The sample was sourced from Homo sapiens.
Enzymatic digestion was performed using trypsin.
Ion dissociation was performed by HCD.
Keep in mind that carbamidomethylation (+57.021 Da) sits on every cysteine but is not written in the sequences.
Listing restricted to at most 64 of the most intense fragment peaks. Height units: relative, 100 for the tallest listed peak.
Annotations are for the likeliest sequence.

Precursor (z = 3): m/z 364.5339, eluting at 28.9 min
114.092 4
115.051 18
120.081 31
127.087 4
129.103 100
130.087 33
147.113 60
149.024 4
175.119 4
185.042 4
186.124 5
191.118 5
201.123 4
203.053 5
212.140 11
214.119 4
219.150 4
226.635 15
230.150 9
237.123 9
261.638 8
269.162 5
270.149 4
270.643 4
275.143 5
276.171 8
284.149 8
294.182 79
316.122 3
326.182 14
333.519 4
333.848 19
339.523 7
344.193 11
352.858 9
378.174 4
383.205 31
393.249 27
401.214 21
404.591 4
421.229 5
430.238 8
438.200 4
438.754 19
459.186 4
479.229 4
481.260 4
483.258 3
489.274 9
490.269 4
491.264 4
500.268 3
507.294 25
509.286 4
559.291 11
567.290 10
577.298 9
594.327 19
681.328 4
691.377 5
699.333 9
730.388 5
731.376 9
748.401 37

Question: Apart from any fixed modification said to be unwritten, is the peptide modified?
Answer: Modifications to report: none.

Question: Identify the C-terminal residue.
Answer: K (lysine).

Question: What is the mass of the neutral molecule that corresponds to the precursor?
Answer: 1090.580 Da, obtained as 3 × (m/z − 1.00728).

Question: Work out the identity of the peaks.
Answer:
ion	m/z
b2	115.051
F immonium	120.081
y1-18	129.103
y1-17	130.087
y1	147.113
int KG	186.124
int TK-18	212.140
int NV	214.119
int TK	230.150
y2-18	276.171
b7-18^2	284.149
y2	294.182
b4-18	326.182
b4	344.193
b5-18	383.205
y3	393.249
b5	401.214
y8-17^2	430.238
y8^2	438.754
y9^2	489.274
y4-17	490.269
y4	507.294
b7-18	567.290
y5-17	577.298
y5	594.327
b8-18	681.328
y6	691.377
b8	699.333
y7-18	730.388
y7-17	731.376
y7	748.401

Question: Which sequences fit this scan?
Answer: GGTKGPSNVFK (high, 99%)

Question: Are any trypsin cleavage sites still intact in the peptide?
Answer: 1 in total, after K4.

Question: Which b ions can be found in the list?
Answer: b2, b4, b5 and b8.

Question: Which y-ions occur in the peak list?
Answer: y1, y2, y3, y4, y5, y6, y7, y8 and y9.

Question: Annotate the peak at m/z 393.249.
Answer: Peak at m/z 393.249, assigned y3: the last 3 residues (VFK), charge 1+.